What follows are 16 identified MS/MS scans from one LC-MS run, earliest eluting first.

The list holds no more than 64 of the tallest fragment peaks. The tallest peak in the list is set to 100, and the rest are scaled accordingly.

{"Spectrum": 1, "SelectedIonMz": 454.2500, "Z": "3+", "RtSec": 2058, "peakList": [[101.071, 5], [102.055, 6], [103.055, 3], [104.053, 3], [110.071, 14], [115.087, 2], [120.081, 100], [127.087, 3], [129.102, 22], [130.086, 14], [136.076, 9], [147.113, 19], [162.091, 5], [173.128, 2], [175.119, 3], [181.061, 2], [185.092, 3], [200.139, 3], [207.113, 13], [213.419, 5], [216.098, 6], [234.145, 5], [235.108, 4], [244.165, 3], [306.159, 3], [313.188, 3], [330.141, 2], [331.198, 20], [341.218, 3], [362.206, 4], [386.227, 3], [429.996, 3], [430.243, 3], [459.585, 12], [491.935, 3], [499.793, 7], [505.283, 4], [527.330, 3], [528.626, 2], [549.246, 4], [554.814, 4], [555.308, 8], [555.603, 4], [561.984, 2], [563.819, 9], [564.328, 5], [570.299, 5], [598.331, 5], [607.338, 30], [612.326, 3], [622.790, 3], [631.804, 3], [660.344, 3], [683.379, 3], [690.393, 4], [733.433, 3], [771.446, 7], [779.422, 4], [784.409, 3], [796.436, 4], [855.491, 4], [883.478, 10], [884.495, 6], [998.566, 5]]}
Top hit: FSQNIGRQVPSK [secure, 99%]
Theoretical neutral mass: 1359.7259 Da | Explained intensity: 63%
What each peak is: {"101.07": "Q immonium", "120.08": "F immonium", "129.10": "y1-H2O", "130.09": "y1-NH3", "147.11": "y1", "185.09": "int PS", "207.11": "a2", "216.10": "int SQ", "234.15": "y2", "235.11": "b2", "313.19": "y3-H2O", "330.14": "int SQN", "331.20": "y3", "386.23": "y7++", "499.79": "y9++", "554.81": "y10-H2O++", "555.31": "y10-NH3++", "563.82": "y10++", "598.33": "y11-H2O++", "607.34": "y11++", "771.45": "y7", "998.57": "y9"}

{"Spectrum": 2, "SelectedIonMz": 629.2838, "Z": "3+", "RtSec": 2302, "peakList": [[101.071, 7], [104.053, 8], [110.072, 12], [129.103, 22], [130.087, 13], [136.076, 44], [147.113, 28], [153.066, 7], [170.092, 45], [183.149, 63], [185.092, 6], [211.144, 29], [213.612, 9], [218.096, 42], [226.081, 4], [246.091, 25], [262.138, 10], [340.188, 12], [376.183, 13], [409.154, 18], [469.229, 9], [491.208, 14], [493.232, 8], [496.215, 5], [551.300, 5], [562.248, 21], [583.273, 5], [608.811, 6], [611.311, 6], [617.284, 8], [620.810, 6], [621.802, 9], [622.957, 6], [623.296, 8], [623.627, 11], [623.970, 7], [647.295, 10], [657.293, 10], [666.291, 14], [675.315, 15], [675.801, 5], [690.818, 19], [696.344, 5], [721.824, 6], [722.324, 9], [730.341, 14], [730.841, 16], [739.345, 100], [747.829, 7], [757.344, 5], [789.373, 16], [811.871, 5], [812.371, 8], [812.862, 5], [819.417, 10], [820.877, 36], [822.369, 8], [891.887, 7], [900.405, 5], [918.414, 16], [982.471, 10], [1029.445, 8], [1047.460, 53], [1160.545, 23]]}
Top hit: NMYPSSSHYTRNWDK [secure, 99%]
Theoretical neutral mass: 1884.8213 Da | Explained intensity: 46%
What each peak is: {"104.05": "M immonium", "110.07": "H immonium", "129.10": "y1-H2O", "130.09": "y1-NH3", "136.08": "Y immonium", "147.11": "y1", "185.09": "int PS", "218.10": "a2", "246.09": "b2", "262.14": "y2", "409.15": "b3", "493.23": "y12+++", "496.22": "int PSSSH", "690.82": "y11++", "730.34": "y12-H2O++", "730.84": "y12-H2O++ iso1", "739.35": "y12++", "811.87": "y13-H2O++", "812.37": "y13-H2O++ iso1", "819.42": "y6", "820.88": "y13++", "982.47": "y7"}

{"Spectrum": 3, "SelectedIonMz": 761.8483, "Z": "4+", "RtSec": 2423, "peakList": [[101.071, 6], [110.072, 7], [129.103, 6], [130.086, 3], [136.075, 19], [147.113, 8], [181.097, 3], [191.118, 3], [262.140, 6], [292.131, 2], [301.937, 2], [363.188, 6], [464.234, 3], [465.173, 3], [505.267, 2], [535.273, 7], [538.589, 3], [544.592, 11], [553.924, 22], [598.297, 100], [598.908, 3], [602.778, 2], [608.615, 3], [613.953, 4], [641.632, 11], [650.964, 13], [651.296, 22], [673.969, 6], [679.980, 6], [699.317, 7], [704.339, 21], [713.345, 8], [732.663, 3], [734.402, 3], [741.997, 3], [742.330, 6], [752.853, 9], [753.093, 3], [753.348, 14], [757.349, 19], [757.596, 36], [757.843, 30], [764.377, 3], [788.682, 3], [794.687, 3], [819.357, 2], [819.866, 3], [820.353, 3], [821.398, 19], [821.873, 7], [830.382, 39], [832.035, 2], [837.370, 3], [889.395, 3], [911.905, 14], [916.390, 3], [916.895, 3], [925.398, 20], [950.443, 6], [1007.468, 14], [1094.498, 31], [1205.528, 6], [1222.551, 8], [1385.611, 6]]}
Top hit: AFTTFRREADPDDHYQSGEGTQATTDK [secure, 99%]
Theoretical neutral mass: 3043.3544 Da | Explained intensity: 86%
What each peak is: {"101.07": "Q immonium", "110.07": "H immonium", "129.10": "y1-H2O", "130.09": "y1-NH3", "136.08": "Y immonium", "147.11": "y1", "191.12": "a2", "262.14": "y2", "292.13": "int YQ", "363.19": "y3", "464.23": "y4", "465.17": "int PDDH", "505.27": "b8++", "535.27": "y5", "553.92": "b14+++", "598.30": "b10++", "602.78": "y12-H2O++", "650.96": "b16+++", "651.30": "b16+++ iso1", "679.98": "b17+++", "704.34": "b12++", "742.00": "b19+++", "742.33": "b19+++ iso1", "752.85": "b13-H2O++", "757.35": "precursor-H2O++++", "757.60": "precursor-NH3++++", "757.84": "precursor-NH3++++ iso1", "764.38": "y7", "794.69": "b21+++", "819.36": "y15++", "819.87": "y15++ iso1", "821.40": "y8", "821.87": "b14-NH3++", "830.38": "b14++", "837.37": "b22+++", "911.91": "b15++", "916.39": "y17-H2O++", "916.90": "y17-H2O++ iso1", "925.40": "y17++", "950.44": "y9", "1007.47": "y10", "1094.50": "y11", "1205.53": "y12-NH3", "1222.55": "y12", "1385.61": "y13"}

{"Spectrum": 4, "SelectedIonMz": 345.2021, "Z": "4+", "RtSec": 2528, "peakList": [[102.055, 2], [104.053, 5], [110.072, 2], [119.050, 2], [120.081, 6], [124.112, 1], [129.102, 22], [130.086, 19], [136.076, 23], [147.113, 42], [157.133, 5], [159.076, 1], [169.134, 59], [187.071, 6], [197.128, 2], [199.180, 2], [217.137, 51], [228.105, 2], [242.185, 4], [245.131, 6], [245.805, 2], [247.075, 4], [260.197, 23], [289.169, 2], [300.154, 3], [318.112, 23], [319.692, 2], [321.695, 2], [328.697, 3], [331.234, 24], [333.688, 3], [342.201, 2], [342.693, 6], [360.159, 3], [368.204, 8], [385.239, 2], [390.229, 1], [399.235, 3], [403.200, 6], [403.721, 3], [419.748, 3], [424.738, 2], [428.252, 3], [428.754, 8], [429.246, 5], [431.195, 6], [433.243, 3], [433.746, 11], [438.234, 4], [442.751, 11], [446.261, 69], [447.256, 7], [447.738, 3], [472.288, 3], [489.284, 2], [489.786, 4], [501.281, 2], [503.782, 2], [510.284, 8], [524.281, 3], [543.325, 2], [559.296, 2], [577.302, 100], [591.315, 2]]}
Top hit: ELRREISYAIK [secure, 99%]
Theoretical neutral mass: 1376.7776 Da | Explained intensity: 31%
What each peak is: {"102.06": "a1", "129.10": "y1-H2O", "130.09": "y1-NH3", "136.08": "Y immonium", "147.11": "y1", "242.19": "y2-H2O", "260.20": "y2", "331.23": "y3", "333.69": "b5-H2O++", "342.69": "b5++", "390.23": "b6-H2O++", "399.24": "b3", "403.72": "y7-NH3++", "433.75": "b7-H2O++", "442.75": "b7++", "524.28": "b8++"}

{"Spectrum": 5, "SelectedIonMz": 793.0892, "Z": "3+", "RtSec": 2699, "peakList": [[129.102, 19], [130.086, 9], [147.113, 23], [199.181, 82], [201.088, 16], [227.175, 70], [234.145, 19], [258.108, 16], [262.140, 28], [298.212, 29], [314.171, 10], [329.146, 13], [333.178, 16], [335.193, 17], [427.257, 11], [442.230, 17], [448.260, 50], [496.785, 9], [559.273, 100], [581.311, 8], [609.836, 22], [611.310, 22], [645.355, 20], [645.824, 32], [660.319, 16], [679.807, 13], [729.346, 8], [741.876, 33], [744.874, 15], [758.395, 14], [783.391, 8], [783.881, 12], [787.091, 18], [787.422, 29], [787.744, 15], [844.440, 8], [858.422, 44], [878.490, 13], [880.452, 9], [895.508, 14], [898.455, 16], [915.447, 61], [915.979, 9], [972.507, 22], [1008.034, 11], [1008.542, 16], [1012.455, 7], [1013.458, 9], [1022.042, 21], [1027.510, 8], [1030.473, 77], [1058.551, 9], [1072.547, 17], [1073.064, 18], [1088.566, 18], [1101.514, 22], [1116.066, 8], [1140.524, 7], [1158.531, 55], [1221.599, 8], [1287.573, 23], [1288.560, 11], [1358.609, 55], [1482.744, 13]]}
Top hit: RIRAAPTEPPEAPEATAAGGVTSK [probable, 90%]
Theoretical neutral mass: 2376.2397 Da | Explained intensity: 29%
What each peak is: {"129.10": "y1-H2O", "130.09": "y1-NH3", "147.11": "y1", "234.15": "y2", "335.19": "y3", "448.26": "b8++", "496.79": "b9++", "609.84": "b11++", "645.36": "b12++", "741.88": "y16++", "758.40": "b14++", "787.09": "precursor-H2O+++", "787.42": "precursor-NH3+++", "844.44": "b16++", "878.49": "b8-NH3", "895.51": "b8", "972.51": "b20++", "1022.04": "b21++", "1072.55": "b22++", "1088.57": "y12", "1116.07": "b23++", "1482.74": "y16"}

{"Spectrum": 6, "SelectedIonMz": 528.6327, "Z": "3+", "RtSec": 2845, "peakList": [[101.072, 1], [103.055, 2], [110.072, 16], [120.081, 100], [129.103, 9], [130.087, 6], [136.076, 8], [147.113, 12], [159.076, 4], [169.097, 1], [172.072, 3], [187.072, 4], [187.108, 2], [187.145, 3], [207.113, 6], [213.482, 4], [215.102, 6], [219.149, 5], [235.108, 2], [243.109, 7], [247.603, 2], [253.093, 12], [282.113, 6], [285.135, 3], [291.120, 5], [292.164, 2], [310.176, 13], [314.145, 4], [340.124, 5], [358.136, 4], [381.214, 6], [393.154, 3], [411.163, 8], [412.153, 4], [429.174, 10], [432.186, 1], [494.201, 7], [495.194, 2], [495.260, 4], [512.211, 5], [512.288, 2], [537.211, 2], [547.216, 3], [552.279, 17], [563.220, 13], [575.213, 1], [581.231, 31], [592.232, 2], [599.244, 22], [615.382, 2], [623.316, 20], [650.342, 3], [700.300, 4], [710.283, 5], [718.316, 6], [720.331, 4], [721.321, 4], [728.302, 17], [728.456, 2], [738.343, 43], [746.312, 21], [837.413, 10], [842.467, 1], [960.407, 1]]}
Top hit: QRQVESQLQVQLK [probable, 90%]
Theoretical neutral mass: 1582.8791 Da | Explained intensity: 12%
What each peak is: {"101.07": "a1", "129.10": "y1-H2O", "130.09": "y1-NH3", "147.11": "y1", "207.11": "b3++", "495.26": "b4-NH3", "512.29": "b4", "615.38": "y5", "623.32": "b5-H2O", "728.46": "y6"}

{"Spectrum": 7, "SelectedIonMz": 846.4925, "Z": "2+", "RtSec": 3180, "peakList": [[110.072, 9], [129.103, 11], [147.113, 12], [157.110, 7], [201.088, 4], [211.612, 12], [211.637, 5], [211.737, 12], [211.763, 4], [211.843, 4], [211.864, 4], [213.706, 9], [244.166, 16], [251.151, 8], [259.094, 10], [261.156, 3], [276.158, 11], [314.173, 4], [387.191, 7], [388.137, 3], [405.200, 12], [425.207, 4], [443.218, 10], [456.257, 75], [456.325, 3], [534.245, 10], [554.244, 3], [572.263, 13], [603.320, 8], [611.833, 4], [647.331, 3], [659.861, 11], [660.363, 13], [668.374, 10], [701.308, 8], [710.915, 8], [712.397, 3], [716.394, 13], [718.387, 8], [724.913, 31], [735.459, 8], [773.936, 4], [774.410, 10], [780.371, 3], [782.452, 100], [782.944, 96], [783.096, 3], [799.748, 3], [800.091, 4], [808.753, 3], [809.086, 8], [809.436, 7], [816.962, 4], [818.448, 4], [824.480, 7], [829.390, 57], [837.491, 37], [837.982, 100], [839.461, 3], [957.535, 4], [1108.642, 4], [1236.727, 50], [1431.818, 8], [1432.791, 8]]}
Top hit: RALDLTMRHQILPK [probable, 90%]
Theoretical neutral mass: 1690.9665 Da | Explained intensity: 44%
What each peak is: {"110.07": "H immonium", "129.10": "y1-H2O", "147.11": "y1", "244.17": "y2", "425.21": "int MRH", "456.26": "b4", "603.32": "b10-NH3++", "611.83": "b10++", "659.86": "b11-NH3++", "660.36": "b11-NH3++ iso1", "668.37": "b11++", "716.39": "b12-NH3++", "724.91": "b12++", "735.46": "y6", "837.49": "precursor-H2O++", "837.98": "precursor-NH3++", "957.54": "b8", "1236.73": "y10"}

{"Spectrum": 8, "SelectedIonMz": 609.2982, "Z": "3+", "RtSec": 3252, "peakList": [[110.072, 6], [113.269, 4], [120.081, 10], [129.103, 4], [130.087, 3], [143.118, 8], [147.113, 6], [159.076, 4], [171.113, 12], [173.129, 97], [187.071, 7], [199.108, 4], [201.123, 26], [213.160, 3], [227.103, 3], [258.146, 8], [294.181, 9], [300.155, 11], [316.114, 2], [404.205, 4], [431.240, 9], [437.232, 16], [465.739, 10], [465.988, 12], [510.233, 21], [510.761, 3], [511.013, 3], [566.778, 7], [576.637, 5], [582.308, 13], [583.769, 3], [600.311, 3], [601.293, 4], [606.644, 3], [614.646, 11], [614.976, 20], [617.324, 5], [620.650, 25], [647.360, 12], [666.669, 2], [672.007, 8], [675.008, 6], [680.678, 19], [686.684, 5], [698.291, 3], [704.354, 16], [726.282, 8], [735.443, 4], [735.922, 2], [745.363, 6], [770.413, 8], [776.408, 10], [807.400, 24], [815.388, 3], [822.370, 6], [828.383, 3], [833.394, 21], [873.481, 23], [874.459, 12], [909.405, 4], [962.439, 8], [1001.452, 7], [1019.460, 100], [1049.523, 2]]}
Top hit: AVSRELNFSSAEQMEK [probable, 90%]
Theoretical neutral mass: 1824.8676 Da | Explained intensity: 10%
What each peak is: {"120.08": "F immonium", "129.10": "y1-H2O", "130.09": "y1-NH3", "143.12": "a2", "147.11": "y1", "171.11": "b2", "258.15": "b3", "770.41": "b7", "822.37": "y7", "828.38": "y14++", "909.41": "y8"}
Another precursor seems to contribute: SLGEESWHFK, 2+, precursor 610.29. Ions: b2 201.12, y2 294.18, y3 431.24, y4 617.32, y5 704.35, y6 833.39, y7 962.44, y8 1019.46

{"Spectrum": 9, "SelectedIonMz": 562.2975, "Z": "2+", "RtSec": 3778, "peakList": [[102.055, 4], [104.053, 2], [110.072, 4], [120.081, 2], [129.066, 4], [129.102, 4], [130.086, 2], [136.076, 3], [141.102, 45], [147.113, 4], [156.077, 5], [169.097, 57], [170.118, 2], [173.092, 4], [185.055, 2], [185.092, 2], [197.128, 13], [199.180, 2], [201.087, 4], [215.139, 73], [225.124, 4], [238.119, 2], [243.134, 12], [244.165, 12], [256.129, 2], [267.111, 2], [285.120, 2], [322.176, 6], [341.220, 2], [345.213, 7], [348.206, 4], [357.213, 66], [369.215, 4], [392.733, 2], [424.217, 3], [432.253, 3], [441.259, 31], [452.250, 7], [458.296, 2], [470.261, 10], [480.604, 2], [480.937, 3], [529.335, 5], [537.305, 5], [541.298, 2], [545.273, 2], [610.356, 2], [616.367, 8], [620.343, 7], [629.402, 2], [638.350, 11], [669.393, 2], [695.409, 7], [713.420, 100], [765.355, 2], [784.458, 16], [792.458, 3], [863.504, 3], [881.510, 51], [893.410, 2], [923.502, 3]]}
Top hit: AEMYLQGALK [probable, 90%]
Theoretical neutral mass: 1122.5743 Da | Explained intensity: 5%
What each peak is: {"102.06": "E immonium", "104.05": "M immonium", "129.10": "y1-H2O", "130.09": "y1-NH3", "136.08": "Y immonium", "147.11": "y1", "173.09": "a2", "201.09": "b2", "629.40": "y6", "792.46": "y7", "923.50": "y8"}
Another precursor seems to contribute: EIPAPSALTPK, 2+, precursor 562.32. Ions: b2 243.13, y2 244.17, y3 345.21, y4 458.30, y5 529.34, y6 616.37, y7 713.42, y8 784.46, y9 881.51

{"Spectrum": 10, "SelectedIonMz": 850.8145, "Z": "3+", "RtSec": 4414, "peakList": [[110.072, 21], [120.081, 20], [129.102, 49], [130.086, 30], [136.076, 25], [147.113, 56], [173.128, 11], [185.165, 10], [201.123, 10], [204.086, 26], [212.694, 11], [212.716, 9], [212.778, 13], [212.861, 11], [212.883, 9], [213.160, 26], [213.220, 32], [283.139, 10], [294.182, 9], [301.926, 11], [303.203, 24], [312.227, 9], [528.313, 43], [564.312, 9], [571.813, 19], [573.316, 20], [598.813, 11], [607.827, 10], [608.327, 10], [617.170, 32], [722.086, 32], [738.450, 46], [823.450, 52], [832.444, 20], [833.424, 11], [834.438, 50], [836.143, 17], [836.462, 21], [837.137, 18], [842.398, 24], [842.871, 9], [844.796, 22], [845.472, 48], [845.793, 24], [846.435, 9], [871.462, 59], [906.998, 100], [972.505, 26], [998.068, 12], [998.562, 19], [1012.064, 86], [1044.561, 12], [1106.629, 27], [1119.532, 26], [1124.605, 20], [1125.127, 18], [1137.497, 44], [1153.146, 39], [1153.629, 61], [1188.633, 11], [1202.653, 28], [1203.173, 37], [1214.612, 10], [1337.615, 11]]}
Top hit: VTGETRVLSSTTVLPRDPLPQGVK [probable, 90%]
Theoretical neutral mass: 2549.4177 Da | Explained intensity: 39%
What each peak is: {"129.10": "y1-H2O", "130.09": "y1-NH3", "147.11": "y1", "173.13": "a2", "201.12": "b2", "283.14": "int PQG", "303.20": "y3", "528.31": "y5", "607.83": "b12-H2O++", "608.33": "b12-H2O++ iso1", "738.45": "y7", "836.46": "y8-NH3", "844.80": "precursor-H2O+++", "907.00": "b17++", "1012.06": "b19++", "1106.63": "y10", "1124.61": "b21++", "1153.15": "b22++", "1202.65": "b23++"}

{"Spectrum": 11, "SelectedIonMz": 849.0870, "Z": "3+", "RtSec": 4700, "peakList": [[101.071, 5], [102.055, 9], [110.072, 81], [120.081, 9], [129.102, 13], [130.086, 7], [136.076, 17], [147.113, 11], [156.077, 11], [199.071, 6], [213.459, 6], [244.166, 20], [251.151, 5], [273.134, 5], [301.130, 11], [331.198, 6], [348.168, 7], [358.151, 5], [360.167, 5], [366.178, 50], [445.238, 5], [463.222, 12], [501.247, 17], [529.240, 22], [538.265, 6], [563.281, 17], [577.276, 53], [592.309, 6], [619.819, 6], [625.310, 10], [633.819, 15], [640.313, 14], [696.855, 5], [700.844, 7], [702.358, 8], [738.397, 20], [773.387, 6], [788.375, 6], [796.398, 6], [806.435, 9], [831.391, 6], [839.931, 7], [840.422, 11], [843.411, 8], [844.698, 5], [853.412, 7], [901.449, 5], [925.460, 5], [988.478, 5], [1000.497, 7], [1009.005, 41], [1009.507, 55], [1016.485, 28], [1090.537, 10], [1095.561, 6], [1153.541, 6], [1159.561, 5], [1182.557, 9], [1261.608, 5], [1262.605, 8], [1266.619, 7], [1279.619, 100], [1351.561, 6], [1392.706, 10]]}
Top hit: LDHYPAVGYHLPSSSDTLFNSPK [secure, 99%]
Theoretical neutral mass: 2544.2285 Da | Explained intensity: 79%
What each peak is: {"110.07": "H immonium", "120.08": "F immonium", "129.10": "y1-H2O", "130.09": "y1-NH3", "136.08": "Y immonium", "147.11": "y1", "244.17": "y2", "251.15": "int HL", "273.13": "int HY-CO", "301.13": "int HY", "331.20": "y3", "348.17": "b3-H2O", "358.15": "int GYH", "366.18": "b3", "445.24": "y4", "501.25": "a4", "529.24": "b4", "577.28": "b10++", "592.31": "y5", "625.31": "int PAVGYH", "633.82": "b11++", "640.31": "y12++", "696.86": "y13++", "796.40": "b7", "806.44": "y7", "843.41": "precursor-NH3+++", "853.41": "b8", "1000.50": "y19-NH3++", "1009.01": "y19++", "1009.51": "y19++ iso1", "1016.49": "b9", "1090.54": "y20++", "1153.54": "b10", "1182.56": "y11", "1261.61": "y12-H2O", "1262.61": "y12-H2O iso1", "1266.62": "b11", "1279.62": "y12", "1392.71": "y13"}

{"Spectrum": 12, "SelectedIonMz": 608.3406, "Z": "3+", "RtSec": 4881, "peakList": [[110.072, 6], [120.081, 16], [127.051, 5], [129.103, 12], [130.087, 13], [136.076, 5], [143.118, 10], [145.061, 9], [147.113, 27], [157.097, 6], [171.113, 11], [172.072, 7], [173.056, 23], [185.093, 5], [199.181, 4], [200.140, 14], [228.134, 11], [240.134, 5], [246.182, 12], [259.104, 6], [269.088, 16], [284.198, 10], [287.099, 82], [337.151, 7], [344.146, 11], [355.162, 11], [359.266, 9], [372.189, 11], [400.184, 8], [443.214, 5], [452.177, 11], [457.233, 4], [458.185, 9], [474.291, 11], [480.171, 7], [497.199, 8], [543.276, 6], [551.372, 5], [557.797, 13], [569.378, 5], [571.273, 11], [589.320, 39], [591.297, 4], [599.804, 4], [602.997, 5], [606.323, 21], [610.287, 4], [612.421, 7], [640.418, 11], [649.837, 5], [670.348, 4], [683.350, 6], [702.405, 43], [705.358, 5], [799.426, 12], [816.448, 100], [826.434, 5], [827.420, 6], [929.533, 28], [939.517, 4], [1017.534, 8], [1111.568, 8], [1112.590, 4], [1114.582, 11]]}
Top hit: AVLLQSPPPCISQWRK [probable, 90%]
Theoretical neutral mass: 1821.9924 Da | Explained intensity: 18%
What each peak is: {"129.10": "y1-H2O", "130.09": "y1-NH3", "143.12": "a2", "147.11": "y1", "171.11": "b2", "284.20": "b3", "557.80": "y9++", "606.32": "y10++", "649.84": "y11++", "705.36": "y12-NH3++", "1017.53": "y8", "1114.58": "y9"}
Another precursor seems to contribute: DGNINIDDLVK, 2+, precursor 608.32. Ions: b2 173.06, y2 246.18, b3 287.10, y3 359.27, b4 400.18, y4 474.29, y5 589.32, y6 702.41, y7 816.45, y8 929.53

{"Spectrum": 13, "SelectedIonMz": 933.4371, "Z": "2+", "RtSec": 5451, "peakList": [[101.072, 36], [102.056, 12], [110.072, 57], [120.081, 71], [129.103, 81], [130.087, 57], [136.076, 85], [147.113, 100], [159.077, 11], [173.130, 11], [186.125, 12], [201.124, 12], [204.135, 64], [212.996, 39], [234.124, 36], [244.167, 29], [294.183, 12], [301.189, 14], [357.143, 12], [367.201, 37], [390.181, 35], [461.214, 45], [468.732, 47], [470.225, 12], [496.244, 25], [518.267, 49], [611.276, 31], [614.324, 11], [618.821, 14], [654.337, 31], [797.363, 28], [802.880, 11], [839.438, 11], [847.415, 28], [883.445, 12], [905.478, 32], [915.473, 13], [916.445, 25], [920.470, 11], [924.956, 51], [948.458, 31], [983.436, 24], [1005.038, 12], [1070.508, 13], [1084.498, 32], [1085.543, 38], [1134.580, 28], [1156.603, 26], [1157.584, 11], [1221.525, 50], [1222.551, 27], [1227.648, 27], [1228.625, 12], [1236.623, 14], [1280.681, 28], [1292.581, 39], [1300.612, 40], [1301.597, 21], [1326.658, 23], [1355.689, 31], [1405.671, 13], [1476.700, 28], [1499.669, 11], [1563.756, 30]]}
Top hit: NFQALAHTWWDEYGK [secure, 99%]
Theoretical neutral mass: 1864.8533 Da | Explained intensity: 54%
What each peak is: {"101.07": "Q immonium", "102.06": "E immonium", "110.07": "H immonium", "120.08": "F immonium", "129.10": "y1-H2O", "130.09": "y1-NH3", "136.08": "Y immonium", "147.11": "y1", "186.13": "y2-H2O", "204.14": "y2", "234.12": "a2", "367.20": "y3", "390.18": "b3", "461.21": "b4", "496.24": "y4", "611.28": "y5", "797.36": "y6", "802.88": "y13++", "883.45": "b8", "983.44": "y7", "1084.50": "y8", "1221.53": "y9", "1292.58": "y10", "1405.67": "y11", "1476.70": "y12", "1499.67": "b12"}

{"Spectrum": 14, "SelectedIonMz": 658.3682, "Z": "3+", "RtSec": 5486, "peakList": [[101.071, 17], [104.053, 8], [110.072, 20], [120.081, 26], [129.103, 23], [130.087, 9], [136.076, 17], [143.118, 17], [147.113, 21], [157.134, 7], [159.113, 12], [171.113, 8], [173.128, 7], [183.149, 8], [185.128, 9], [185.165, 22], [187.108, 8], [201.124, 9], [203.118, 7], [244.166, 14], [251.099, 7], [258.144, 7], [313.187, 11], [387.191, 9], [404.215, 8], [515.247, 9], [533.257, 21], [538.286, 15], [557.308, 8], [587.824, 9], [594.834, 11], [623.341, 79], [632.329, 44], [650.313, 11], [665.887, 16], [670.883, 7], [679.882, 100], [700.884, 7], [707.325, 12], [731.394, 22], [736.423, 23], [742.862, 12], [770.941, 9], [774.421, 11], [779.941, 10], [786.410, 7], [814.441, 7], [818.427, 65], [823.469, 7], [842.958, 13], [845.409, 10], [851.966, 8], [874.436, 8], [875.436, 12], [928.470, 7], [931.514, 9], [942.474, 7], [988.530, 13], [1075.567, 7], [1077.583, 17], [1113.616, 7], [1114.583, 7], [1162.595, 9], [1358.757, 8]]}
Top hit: IAQLFSISPHQISQIYK [probable, 90%]
Theoretical neutral mass: 1972.0782 Da | Explained intensity: 22%
What each peak is: {"101.07": "Q immonium", "110.07": "H immonium", "120.08": "F immonium", "129.10": "y1-H2O", "130.09": "y1-NH3", "136.08": "Y immonium", "147.11": "y1", "157.13": "a2", "185.13": "b2", "313.19": "b3", "557.31": "y9++", "700.88": "y12++", "774.42": "y13++", "823.47": "b15-H2O++", "1077.58": "b10-NH3", "1113.62": "y9"}
Another precursor seems to contribute: AVDHINSRIAPALISSGISVVEQEK, 4+, precursor 659.11. Ions: b2 171.11, y3 404.22, y4 533.26, y5 632.33, y6 731.39, y7 818.43, y8 931.51, y9 988.53, y10 1075.57, y11 1162.60, b13 1358.76

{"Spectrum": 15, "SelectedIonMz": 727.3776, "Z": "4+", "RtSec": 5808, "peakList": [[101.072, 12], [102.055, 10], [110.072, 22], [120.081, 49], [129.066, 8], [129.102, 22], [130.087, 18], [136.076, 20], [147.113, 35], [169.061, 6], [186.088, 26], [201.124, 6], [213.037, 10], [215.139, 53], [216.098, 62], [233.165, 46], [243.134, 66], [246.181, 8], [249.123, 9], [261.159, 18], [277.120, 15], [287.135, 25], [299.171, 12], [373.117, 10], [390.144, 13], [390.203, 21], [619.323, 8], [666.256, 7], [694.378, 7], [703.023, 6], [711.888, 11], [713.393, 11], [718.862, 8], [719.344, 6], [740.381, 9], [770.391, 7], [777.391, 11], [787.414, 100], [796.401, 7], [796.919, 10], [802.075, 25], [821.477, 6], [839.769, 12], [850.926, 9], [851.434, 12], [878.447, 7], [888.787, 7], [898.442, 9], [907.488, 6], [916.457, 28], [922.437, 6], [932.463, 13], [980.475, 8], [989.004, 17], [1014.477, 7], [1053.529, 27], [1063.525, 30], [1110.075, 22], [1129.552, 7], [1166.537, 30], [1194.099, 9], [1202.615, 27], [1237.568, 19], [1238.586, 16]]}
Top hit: IEFIGQIELYYDRGNHHEFVSLVK [secure, 99%]
Theoretical neutral mass: 2905.4763 Da | Explained intensity: 58%
What each peak is: {"101.07": "Q immonium", "102.06": "E immonium", "110.07": "H immonium", "120.08": "F immonium", "129.10": "y1-H2O", "130.09": "y1-NH3", "136.08": "Y immonium", "147.11": "y1", "186.09": "int GQ", "201.12": "int SL", "215.14": "a2", "233.17": "int FI-CO", "243.13": "b2", "246.18": "y2", "249.12": "int EF-CO", "261.16": "int FI", "277.12": "int EF", "299.17": "int IGQ", "390.20": "b3", "711.89": "y12++", "740.38": "y18+++", "802.08": "y20+++", "821.48": "y7", "839.77": "y21+++", "850.93": "y14++", "851.43": "y14++ iso1", "888.79": "y22+++", "932.46": "y15++", "989.00": "y16++", "1053.53": "y17++", "1110.08": "y18++", "1194.10": "y20-NH3++", "1202.62": "y20++"}

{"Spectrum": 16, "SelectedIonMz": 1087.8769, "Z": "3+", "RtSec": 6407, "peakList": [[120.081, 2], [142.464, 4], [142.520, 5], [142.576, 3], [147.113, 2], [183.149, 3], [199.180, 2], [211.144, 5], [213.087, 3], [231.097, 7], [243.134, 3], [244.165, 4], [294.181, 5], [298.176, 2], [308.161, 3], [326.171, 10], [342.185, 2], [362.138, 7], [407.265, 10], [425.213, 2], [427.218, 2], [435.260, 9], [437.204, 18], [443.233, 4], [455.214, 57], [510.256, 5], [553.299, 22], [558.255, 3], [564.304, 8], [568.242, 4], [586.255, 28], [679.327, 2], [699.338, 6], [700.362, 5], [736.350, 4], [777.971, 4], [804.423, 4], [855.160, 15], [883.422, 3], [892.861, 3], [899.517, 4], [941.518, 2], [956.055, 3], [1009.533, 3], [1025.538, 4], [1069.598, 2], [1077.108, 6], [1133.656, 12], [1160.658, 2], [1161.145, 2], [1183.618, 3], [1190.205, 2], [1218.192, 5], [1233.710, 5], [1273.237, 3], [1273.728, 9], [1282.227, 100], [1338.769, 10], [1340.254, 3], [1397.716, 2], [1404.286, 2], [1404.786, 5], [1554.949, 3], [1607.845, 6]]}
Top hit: [Gln->pyro-Glu]-QPLLEDGFDTIPLMTPLDVNQLQFPPPDK [probable, 90%]
Theoretical neutral mass: 3260.6315 Da | Explained intensity: 19%
What each peak is: {"120.08": "F immonium", "147.11": "y1", "294.18": "a3", "407.27": "a4", "435.26": "b4", "553.30": "y5", "564.30": "b5", "679.33": "b6", "700.36": "y6", "736.35": "b7", "804.42": "y14++", "883.42": "b8", "941.52": "y8", "1025.54": "y18++", "1183.62": "y10", "1397.72": "y12", "1607.85": "y14"}

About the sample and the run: Taxon: Mus musculus. Proteolytic enzyme: trypsin. MS/MS on Q Exactive HF, fragmentation by HCD.